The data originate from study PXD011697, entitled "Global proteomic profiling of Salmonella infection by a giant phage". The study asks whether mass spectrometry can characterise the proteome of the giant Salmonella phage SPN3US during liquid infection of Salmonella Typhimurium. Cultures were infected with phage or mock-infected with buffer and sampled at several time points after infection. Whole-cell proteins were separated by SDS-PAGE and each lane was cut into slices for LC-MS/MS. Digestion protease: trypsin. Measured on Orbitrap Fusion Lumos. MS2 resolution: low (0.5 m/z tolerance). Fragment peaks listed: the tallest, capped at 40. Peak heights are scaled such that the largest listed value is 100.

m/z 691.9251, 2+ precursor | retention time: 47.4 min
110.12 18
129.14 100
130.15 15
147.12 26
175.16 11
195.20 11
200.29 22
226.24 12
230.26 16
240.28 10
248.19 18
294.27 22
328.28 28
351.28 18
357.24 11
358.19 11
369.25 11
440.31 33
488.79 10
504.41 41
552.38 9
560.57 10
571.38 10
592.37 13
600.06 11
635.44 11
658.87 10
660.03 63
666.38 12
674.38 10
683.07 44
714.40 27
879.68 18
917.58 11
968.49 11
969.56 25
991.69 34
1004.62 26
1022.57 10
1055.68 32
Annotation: y1 (147.12), y2 (294.27), y4 (504.41), y9 (1055.68), y10^2+ (592.37), b2 (200.29), b3 (328.28), b8 (879.68), b8^2+ (440.31), y1-18 (129.14), prec-18^2+ (683.07)
Sequences that fit:
1. KAKPVLLEPIM(ox)K (prob. 99%)
PTMs: oxidation on M11 | Error: -0.8 ppm | Share of listed intensity explained: 45% | Backbone bonds with an ion: 5 of 11 | Measured neutral mass: 1381.836 Da | Order not shown by the fragments: K1-A2, P4-E8, P9-I10